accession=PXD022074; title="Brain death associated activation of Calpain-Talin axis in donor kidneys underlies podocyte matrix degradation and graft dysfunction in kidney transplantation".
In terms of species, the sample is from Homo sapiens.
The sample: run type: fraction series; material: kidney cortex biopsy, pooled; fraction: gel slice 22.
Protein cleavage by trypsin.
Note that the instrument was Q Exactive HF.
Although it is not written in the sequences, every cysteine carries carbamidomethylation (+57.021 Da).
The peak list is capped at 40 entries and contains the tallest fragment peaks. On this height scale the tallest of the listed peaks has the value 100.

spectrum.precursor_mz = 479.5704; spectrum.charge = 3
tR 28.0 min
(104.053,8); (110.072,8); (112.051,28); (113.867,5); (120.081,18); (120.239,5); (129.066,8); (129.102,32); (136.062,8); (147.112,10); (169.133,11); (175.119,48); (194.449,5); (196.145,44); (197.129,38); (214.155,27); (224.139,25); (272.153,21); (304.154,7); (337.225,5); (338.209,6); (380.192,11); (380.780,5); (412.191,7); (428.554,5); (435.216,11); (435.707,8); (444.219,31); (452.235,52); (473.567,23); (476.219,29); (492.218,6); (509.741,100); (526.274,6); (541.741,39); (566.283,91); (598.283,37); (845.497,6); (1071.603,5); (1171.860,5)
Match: QLIMQSEM[+15.9949]RER
Certainty: 99%
Modified residues: oxidation on M8 | Elemental formula: C57H101N19O20S2 | Error: -1.3 ppm | Matched intensity: 61% | Bonds covered: 6 of 10 | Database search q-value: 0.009 | Protein match: Plasminogen receptor (KT) (PLGRKT, Q9HBL7) | Location: 31-41 | Organism: Homo sapiens | Observed mass: 1435.689 Da
Labelled peaks:
mz,ion
509.741,y8-64^2
566.283,y9-64^2
175.119,y1
541.741,y8^2
598.283,y9^2
444.219,y7-64^2
476.219,y7^2
214.155,a2
224.139,b2-18
473.567,p-18^3
272.153,y4-64^2
380.192,y6-64^2
104.053,M immonium
304.154,y4^2
412.191,y6^2
338.209,b3-17
337.225,b3-18